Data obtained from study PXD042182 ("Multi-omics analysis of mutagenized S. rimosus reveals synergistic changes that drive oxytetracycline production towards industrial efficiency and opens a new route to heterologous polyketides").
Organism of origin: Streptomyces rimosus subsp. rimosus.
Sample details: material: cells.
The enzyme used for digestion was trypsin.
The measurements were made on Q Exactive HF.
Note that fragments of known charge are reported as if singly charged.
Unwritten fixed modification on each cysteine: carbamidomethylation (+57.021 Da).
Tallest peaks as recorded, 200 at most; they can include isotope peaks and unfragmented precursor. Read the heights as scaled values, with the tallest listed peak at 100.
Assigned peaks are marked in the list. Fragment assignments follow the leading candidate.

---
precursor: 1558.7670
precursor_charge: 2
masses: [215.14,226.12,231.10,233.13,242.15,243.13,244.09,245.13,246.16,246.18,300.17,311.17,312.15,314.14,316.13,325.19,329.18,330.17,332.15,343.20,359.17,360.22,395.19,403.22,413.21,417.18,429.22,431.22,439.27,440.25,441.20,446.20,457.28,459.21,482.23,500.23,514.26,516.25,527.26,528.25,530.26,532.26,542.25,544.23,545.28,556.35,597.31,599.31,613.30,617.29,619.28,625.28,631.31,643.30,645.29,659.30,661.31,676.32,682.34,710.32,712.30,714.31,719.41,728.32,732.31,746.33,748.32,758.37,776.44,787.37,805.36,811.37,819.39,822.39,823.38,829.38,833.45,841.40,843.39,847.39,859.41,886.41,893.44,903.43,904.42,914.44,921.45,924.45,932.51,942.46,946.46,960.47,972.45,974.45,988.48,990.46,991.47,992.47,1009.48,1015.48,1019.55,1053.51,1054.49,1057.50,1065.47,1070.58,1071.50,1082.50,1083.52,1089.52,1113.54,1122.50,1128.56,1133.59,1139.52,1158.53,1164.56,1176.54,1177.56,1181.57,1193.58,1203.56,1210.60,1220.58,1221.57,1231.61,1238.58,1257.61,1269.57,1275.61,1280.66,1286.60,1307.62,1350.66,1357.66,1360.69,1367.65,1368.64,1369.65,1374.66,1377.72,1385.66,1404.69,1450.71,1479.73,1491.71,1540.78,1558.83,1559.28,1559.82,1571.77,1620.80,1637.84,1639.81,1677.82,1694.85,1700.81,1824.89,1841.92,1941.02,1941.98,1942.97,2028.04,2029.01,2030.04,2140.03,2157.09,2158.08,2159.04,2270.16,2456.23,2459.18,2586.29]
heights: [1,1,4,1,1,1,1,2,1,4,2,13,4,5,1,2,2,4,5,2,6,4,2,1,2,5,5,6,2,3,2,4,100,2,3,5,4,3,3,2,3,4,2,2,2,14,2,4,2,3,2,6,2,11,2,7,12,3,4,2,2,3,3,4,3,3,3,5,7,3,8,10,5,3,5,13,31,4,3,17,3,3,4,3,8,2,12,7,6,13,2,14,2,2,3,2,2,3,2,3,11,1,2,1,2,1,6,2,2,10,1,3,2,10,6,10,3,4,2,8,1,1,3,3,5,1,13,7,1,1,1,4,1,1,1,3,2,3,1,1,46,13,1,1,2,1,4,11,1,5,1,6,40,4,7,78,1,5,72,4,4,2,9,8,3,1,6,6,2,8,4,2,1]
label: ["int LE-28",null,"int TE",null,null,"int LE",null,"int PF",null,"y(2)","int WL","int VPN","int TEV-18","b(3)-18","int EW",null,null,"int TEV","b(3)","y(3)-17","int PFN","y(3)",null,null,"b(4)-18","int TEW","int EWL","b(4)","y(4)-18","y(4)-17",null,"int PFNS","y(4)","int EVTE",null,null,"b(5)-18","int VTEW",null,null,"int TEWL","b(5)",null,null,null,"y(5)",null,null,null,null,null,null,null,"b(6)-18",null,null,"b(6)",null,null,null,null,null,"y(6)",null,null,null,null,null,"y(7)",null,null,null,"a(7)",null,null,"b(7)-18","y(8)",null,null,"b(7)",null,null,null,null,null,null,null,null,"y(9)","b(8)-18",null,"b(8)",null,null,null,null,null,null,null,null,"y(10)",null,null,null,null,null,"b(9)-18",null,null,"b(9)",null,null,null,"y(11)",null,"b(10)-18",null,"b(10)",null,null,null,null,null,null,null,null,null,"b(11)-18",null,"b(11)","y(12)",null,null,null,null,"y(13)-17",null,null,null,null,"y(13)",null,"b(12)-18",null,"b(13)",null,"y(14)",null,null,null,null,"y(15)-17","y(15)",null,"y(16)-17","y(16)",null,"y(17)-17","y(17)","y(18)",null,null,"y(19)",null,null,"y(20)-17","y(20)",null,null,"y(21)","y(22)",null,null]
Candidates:
- TTEVTEWLESVFGPYPFNSVGGYVPNVK (99%)
Formula: C146H210N32O44 | Calculated monoisotopic mass: 3115.5179 Da | Matched intensity: 68% | Bonds covered: 24 of 27 | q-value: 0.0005 | Source protein: Aminopeptidase N (pepN1, A0ABY3YV62) | Position in protein: 261-288 | Species: Streptomyces rimosus | Observed mass: 3115.519 Da